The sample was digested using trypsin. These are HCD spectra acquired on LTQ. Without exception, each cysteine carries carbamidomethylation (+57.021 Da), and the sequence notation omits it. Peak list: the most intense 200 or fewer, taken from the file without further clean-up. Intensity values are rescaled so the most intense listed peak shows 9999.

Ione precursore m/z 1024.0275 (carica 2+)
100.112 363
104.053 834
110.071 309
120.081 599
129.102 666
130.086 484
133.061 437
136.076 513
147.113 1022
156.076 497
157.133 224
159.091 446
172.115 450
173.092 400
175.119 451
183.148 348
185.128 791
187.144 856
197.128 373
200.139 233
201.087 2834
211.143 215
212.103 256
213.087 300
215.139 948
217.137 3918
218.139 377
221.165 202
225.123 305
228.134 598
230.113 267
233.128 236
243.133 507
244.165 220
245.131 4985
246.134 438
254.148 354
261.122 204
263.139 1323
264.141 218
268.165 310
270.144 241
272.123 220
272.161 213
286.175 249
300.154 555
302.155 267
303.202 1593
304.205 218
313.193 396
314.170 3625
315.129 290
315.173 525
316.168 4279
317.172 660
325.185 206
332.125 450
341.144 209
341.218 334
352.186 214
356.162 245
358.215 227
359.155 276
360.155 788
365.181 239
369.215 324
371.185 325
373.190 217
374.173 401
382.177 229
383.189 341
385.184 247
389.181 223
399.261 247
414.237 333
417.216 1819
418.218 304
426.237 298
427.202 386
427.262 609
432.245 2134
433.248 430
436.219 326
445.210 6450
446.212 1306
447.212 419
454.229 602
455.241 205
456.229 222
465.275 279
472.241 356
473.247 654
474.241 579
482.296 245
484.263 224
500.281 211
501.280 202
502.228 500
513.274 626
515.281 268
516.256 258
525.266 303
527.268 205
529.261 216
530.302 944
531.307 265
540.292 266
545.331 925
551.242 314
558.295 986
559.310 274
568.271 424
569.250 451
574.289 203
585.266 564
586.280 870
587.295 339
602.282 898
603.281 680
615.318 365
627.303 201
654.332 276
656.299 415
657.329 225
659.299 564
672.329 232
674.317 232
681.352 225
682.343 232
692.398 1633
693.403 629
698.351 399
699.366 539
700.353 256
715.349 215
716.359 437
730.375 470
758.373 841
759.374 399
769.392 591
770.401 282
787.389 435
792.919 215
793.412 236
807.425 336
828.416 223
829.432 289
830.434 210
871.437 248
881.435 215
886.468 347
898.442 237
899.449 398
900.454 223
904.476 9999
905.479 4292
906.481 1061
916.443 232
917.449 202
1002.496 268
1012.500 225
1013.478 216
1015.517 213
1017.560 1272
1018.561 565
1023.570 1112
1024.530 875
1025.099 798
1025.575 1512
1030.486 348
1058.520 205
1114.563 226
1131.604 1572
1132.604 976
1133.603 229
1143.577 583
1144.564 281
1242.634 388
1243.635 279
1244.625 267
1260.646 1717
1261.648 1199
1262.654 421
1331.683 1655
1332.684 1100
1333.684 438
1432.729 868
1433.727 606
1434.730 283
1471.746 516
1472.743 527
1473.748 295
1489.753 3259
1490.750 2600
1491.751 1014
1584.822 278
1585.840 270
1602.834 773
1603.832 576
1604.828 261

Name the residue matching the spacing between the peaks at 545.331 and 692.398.
Peak-to-peak difference 147.067; matches phenylalanine (F), residue mass 147.068.

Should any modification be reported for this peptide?
Nope.

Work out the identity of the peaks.
* 104.053 = imm. M
* 120.081 = imm. F
* 129.102 = y1-H2O
* 130.086 = y1-NH3
* 147.113 = y1
* 157.133 = int LA-CO
* 173.092 = int TA
* 183.148 = int IP-CO
* 185.128 = int LA
* 200.139 = int NI-CO
* 201.087 = int AE
* 211.143 = int IP
* 212.103 = int GTA-H2O
* 213.087 = int PD
* 215.139 = int EI-CO
* 217.137 = a2
* 218.139 = a2 iso1
* 225.123 = int EI-H2O
* 228.134 = int NI
* 230.113 = int GTA
* 243.133 = int EI
* 245.131 = b2
* 246.134 = b2 iso1
* 254.148 = int IGT-H2O
* 272.161 = int IGT
* 286.175 = y3-NH3
* 300.154 = int EIG
* 303.202 = y3
* 304.205 = y3 iso1
* 314.170 = int LAE
* 315.129 = int AEN
* 315.173 = int LAE iso1
* 316.168 = b3
* 317.172 = b3 iso1
* 325.185 = int NIP
* 359.155 = int GTAE
* 360.155 = int PDF
* 414.237 = y4-H2O
* 417.216 = a4
* 418.218 = a4 iso1
* 427.202 = b4-H2O
* 432.245 = y4
* 433.248 = y4 iso1
* 445.210 = b4
* 446.212 = b4 iso1
* 447.212 = b4 iso2
* 454.229 = int ENIP
* 500.281 = y9-H2O^2
* 530.302 = a5
* 531.307 = a5 iso1
* 545.331 = y5
* 558.295 = b5
* 602.282 = int PDFIE
* 603.281 = int PDFIE iso1
* 615.318 = b6
* 659.299 = int PDFIEG
* 692.398 = y6
* 693.403 = y6 iso1
* 698.351 = b7-H2O
* 716.359 = b7
* 769.392 = b8-H2O
* 770.401 = b8-H2O iso1
* 792.919 = y15-H2O^2
* 793.412 = y15-NH3^2
* 807.425 = y7
* 886.468 = y8-H2O
* 904.476 = y8
* 905.479 = y8 iso1
* 906.481 = y8 iso2
* 916.443 = b9
* 917.449 = b9 iso1
* 1002.496 = a10
* 1015.517 = p-NH3^2
* 1017.560 = y9
* 1018.561 = y9 iso1
* 1030.486 = b10
* 1131.604 = y10
* 1132.604 = y10 iso1
* 1133.603 = y10 iso2
* 1143.577 = b11
* 1242.634 = y11-H2O
* 1243.635 = y11-H2O iso1
* 1260.646 = y11
* 1261.648 = y11 iso1
* 1262.654 = y11 iso2
* 1331.683 = y12
* 1332.684 = y12 iso1
* 1333.684 = y12 iso2
* 1432.729 = y13
* 1433.727 = y13 iso1
* 1434.730 = y13 iso2
* 1471.746 = y14-H2O
* 1472.743 = y14-H2O iso1
* 1473.748 = y14-H2O iso2
* 1489.753 = y14
* 1490.750 = y14 iso1
* 1491.751 = y14 iso2
* 1584.822 = y15-H2O
* 1602.834 = y15
* 1603.832 = y15 iso1
* 1604.828 = y15 iso2

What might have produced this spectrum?
MLAEIGTAENIPDFIEGVK
Confidence: 99%

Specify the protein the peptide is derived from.
Citrate synthase 2, peroxisomal (CSY2, Q9LXS6), residues 334 to 352; it is shared, with other genes numbering 2.

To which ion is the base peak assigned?
m/z 904.476 is due to y8, that is, the last 8 residues (PDFIEGVK), charge 1+.

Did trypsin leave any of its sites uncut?
Zero missed sites.

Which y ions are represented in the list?
y1, y3, y4, y5, y6, y7, y8, y9, y10, y11, y12, y13, y14 and y15.